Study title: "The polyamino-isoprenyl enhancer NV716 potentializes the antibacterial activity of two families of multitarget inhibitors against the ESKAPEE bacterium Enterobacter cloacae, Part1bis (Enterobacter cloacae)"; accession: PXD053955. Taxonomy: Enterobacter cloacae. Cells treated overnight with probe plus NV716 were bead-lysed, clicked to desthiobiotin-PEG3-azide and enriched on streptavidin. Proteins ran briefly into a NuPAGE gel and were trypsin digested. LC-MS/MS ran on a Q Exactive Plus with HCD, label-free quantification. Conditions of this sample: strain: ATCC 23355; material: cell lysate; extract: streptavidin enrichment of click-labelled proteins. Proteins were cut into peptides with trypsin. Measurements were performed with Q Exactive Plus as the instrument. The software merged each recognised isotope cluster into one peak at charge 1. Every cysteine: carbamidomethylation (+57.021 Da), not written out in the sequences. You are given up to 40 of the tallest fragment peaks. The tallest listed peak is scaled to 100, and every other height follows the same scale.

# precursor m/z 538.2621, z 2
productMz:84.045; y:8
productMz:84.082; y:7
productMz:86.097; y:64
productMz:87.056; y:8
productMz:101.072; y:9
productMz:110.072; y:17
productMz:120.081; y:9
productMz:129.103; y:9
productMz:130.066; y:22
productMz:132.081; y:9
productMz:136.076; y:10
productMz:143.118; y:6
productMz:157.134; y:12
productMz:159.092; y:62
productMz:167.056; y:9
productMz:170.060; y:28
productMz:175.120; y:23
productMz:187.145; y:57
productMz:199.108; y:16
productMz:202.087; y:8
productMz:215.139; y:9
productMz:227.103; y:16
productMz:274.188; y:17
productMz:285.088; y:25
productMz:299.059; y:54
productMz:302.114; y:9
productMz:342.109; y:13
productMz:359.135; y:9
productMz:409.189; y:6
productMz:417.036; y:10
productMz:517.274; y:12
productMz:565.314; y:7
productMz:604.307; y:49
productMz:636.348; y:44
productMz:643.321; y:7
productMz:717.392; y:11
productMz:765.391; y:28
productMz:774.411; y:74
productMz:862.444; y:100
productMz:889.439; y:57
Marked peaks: 175.120 (y_1 +R), 274.188 (y_2 +V), 517.274 (y_4 +NE), 604.307 (y_5 +S), 717.392 (y_6 +L), 774.411 (y_7 +G), 889.439 (y_8 +D), 302.114 (b_2 +WD), 359.135 (b_3 +G), 84.045 (Imm-E-H2O), 86.097 (Imm-L/I), 87.056 (Imm-N), 159.092 (Imm-W)
Possible peptides: {"WDGLSNEVR": "firm"}
Monoisotopic mass: 1074.5094 Da | Error: +0.2 ppm | Share of listed intensity explained: 42% | Observed mass: 1074.510 Da | Order taken from the database: N6-E7